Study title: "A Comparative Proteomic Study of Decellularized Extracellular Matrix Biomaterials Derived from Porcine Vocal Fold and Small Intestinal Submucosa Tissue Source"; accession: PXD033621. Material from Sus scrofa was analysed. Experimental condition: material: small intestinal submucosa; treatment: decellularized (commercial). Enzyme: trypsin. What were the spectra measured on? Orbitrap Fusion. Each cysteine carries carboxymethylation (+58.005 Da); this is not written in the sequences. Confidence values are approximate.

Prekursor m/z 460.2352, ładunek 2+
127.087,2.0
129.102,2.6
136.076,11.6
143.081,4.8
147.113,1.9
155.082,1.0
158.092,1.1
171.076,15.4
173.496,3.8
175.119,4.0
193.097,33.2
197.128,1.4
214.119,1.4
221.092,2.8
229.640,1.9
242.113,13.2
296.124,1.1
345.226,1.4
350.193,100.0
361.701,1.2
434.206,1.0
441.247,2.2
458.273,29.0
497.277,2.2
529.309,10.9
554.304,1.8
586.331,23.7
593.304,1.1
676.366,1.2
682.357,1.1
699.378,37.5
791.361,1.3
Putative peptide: GYP(+15.99)GAP(+15.99)GLR [0.90]
Mods: oxidation on P3 and oxidation on P6; Chemical formula: C40H62N12O13; Theoretical neutral mass: 918.4559 Da; Share of listed intensity explained: 92%; Bonds covered: 6 of 8; Precursor neutral mass: 918.456 Da; Order taken from the database: G1-Y2, G7-L8
Explained peaks: 136.076 [immonium Y], 143.081 [internal-P(+15.99)G-28], 158.092 [y1-17], 171.076 [internal-P(+15.99)G], 175.119 [y1], 193.097 [a2], 221.092 [b2], 229.640 [y4^2+], 242.113 [internal-P(+15.99)GA], 345.226 [y3], 350.193 [y7^2+], 441.247 [y4-17], 458.273 [y4], 529.309 [y5], 586.331 [y6], 682.357 [y7-17], 699.378 [y7]